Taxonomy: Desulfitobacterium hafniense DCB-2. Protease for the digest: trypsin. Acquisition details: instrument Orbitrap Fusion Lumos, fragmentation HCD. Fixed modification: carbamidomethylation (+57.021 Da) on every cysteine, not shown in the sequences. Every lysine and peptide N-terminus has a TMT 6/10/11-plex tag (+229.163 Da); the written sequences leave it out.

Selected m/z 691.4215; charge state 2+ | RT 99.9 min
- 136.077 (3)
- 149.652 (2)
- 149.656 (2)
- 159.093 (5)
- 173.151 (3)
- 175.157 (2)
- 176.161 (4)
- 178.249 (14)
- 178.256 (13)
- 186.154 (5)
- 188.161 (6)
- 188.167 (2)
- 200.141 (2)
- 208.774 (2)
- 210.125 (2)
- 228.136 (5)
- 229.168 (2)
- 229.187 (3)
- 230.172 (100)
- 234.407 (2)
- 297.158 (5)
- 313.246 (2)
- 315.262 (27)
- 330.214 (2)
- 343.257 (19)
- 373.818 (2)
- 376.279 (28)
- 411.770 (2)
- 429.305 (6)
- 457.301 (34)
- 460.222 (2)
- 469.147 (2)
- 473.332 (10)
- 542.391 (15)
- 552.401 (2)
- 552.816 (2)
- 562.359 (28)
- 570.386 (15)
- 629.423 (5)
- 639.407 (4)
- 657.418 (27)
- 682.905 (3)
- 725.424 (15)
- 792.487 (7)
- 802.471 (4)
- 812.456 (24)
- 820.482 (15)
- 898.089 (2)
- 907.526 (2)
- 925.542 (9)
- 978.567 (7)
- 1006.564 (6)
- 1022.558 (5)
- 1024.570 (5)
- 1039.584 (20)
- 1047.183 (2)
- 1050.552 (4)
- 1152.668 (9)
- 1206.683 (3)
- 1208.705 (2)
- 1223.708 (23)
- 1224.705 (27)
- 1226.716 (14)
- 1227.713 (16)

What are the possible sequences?
  INLSYWK (secure)

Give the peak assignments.
136.077 is immonium Y | 159.093 is immonium W | 200.141 is int(NL-CO) | 228.136 is int(NL) | 230.172 is whole tag | 315.262 is a1 | 343.257 is b1 | 376.279 is y1 | 429.305 is a2 | 457.301 is b2 | 542.391 is a3 | 562.359 is y2 | 570.386 is b3 | 629.423 is a4 | 639.407 is b4-H2O | 657.418 is b4 | 682.905 is parent-NH3^2 | 725.424 is y3 | 792.487 is a5 | 802.471 is b5-H2O | 812.456 is y4 | 820.482 is b5 | 907.526 is y5-H2O | 925.542 is y5 | 978.567 is a6 | 1006.564 is b6 | 1022.558 is y6-NH3 | 1039.584 is y6

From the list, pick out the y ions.
y1, y2, y3, y4, y5 and y6.

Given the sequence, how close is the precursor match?
Using the theoretical m/z of 691.4158, one obtains an error of +8.2 ppm.

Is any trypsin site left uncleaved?
No missed cleavages.